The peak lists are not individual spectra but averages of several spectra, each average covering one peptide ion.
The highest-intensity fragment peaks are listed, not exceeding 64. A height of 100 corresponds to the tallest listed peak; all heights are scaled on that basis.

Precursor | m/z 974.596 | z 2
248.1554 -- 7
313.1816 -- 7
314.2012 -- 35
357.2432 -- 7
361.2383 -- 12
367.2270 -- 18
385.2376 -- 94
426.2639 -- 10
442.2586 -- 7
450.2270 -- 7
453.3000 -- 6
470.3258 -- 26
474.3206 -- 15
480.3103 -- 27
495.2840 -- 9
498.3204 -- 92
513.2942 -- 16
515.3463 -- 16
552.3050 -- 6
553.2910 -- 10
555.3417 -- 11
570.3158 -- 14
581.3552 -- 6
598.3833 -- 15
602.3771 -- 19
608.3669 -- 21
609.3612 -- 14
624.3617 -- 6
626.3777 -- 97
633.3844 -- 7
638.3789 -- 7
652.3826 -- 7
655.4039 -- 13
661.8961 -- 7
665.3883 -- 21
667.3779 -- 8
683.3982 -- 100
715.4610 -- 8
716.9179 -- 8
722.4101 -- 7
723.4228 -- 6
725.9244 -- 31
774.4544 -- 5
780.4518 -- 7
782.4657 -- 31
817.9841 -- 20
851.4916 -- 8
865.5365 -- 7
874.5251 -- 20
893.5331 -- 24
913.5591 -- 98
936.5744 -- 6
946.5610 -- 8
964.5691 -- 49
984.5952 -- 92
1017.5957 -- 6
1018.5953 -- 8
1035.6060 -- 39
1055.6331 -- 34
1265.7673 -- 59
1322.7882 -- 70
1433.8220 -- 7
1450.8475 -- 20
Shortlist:
1. SLLALQGPLAAPTLQLLTK: 99%
Formula: C90H158N22O25; Calculated mass: 1947.1768 Da; Share of listed intensity explained: 88%; Cleavages seen: 15 of 18; Stretches of unproven order: S1-L2, P12-T13, T18-K19
Ion assignments: {"y2": 248.1554, "y3": 361.2383, "y4": 474.3206, "y5": 602.3771, "y6": 715.4610, "y8": 913.5591, "y9": 984.5952, "y10": 1055.6331, "y12": 1265.7673, "y12(2+)": 633.3844, "y13": 1322.7882, "y13(2+)": 661.8961, "y14": 1450.8475, "y14(2+)": 725.9244, "y15(2+)": 782.4657, "y16(2+)": 817.9841, "y17(2+)": 874.5251, "b3": 314.2012, "b4": 385.2376, "b5": 498.3204, "b6": 626.3777, "b7": 683.3982, "b8": 780.4518, "b9": 893.5331, "b10": 964.5691, "b11": 1035.6060, "y14-NH3": 1433.8220, "y14-H2O(2+)": 716.9179, "b4-H2O": 367.2270, "b5-H2O": 480.3103, "b6-H2O": 608.3669, "b7-H2O": 665.3883, "b10-H2O": 946.5610, "b11-H2O": 1017.5957, "a4": 357.2432, "a5": 470.3258, "a6": 598.3833, "a7": 655.4039, "a9": 865.5365, "a10": 936.5744, "int. ALQ": 313.1816, "int. LALQ": 426.2639, "b6-H2O isotope": 609.3612}

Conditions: The sample originates from Zea mays. Fragmentation mode: CID.